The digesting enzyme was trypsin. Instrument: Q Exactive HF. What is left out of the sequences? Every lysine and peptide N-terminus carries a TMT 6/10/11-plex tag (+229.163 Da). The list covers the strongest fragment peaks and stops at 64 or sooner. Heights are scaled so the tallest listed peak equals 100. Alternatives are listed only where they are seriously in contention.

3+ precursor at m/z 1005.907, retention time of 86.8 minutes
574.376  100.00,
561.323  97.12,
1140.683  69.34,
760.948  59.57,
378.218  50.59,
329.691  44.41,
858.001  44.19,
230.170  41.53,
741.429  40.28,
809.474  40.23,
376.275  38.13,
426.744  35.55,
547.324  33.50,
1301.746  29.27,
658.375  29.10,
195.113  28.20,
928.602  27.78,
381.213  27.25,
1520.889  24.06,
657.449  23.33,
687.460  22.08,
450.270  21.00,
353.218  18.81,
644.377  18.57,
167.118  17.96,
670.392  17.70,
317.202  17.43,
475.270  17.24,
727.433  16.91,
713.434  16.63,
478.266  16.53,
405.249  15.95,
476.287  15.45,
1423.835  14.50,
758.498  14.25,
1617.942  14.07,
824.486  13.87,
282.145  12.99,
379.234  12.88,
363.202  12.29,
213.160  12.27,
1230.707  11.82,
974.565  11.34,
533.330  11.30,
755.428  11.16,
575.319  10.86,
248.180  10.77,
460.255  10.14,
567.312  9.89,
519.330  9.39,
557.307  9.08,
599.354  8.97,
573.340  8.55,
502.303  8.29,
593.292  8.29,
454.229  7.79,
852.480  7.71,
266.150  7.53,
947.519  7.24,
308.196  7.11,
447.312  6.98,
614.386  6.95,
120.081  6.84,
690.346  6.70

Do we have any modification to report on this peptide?
None to report.

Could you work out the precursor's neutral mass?
From (m/z − 1.00728) × 3 we get 3014.699 Da.

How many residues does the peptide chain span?
Length: 26 residues.

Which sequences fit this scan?
SPFPPPPPLAAPPPPSVPDGLALPTK 99%

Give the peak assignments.
376.275 (y1), 574.376 (y3), 687.460 (y4), 758.498 (y5), 928.602 (y7), 1140.683 (y9), 1423.835 (y12), 1520.889 (y13), 760.948 (y13²⁺), 1617.942 (y14), 809.474 (y14²⁺), 858.001 (y15²⁺), 317.202 (b1), 561.323 (b3), 658.375 (b4), 755.428 (b5), 852.480 (b6), 1230.707 (b10), 1301.746 (b11), 533.330 (a3), 727.433 (a5), 824.486 (a6), 167.118 (PP-CO internal), 195.113 (PP internal), 266.150 (APP internal), 282.145 (PPS internal), 308.196 (PPL internal), 353.218 (PLAA internal), 363.202 (APPP internal), 379.234 (PPLA internal), 381.213 (PPSV internal), 405.249 (PPPL internal), 450.270 (PPLAA internal), 454.229 (PDGLA internal), 476.287 (PPPLA internal), 478.266 (PPPSV internal), 502.303 (PPPPL internal), 547.324 (PPPLAA internal), 567.312 (PDGLAL internal), 573.340 (PPPPLA internal), 575.319 (PPPPSV internal), 593.292 (PPSVPD internal), 599.354 (PPPPPL internal), 120.081 (imm(F)), 230.170 (tag ion)

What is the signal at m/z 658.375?
The ion observed at m/z 658.375 is b4. It represents the first 4 residues (SPFP), charge 1+.

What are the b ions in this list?
b1, b3, b4, b5, b6, b10 and b11.

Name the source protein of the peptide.
Formin homology 2 domain containing 1 (FHOD1, A0A9L0S7N4), residues 635 to 660.

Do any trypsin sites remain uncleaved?
Count: 0.